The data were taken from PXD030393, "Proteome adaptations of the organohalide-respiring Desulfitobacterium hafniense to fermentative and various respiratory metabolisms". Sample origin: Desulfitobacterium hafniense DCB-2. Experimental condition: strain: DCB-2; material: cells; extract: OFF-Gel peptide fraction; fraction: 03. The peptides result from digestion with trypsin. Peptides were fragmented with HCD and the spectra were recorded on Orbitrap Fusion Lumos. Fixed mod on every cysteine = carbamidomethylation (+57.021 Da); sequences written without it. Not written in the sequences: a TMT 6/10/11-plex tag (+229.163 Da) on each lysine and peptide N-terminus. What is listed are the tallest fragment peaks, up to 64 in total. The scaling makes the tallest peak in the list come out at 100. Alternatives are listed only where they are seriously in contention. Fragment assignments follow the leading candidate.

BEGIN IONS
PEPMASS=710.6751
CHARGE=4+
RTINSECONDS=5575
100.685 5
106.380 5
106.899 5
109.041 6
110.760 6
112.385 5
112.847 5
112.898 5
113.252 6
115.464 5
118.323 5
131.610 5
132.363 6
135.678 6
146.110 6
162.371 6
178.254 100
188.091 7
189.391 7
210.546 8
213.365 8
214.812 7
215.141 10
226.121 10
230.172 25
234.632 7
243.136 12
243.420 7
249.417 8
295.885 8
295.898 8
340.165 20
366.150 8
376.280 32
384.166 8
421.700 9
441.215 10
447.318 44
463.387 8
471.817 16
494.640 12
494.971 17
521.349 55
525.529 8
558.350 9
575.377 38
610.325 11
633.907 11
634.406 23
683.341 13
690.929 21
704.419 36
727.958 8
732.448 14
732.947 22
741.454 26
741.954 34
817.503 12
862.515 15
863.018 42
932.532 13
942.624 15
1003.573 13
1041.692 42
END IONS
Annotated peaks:
  376.280 y1
  447.318 y2
  575.377 y3
  704.419 y4
  817.503 y5
  932.532 y6
  1003.573 y7
  942.624 b4
  471.817 b4++
  1041.692 b5
  521.349 b5++
  633.907 b7++
  690.929 b8++
  741.454 b9++
  862.515 b11++
  558.350 y3-NH3
  732.448 b9-H2O++
  732.947 b9-NH3++
  215.141 int(TI)
  226.121 int(PQ)
  243.136 int(IE)
  340.165 int(PQN)
  441.215 int(PQNT)
  683.341 int(PQNTIE)
  230.172 intact tag
  741.954 b9++ iso1
Call: KINQVPQNTIEIADLEQAK
Est. probability: 99%
PTMs: only the fixed ones
Formula: C117[13C]12H218N29[15N]3O38
Calculated mass: 2838.6423 Da
Matched intensity: 58%
Bond coverage: 13 of 18
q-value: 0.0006
Peptide ends: one end was not made by the enzyme
Order not shown by the fragments: K1-Q4, P6-Q7, I10-E11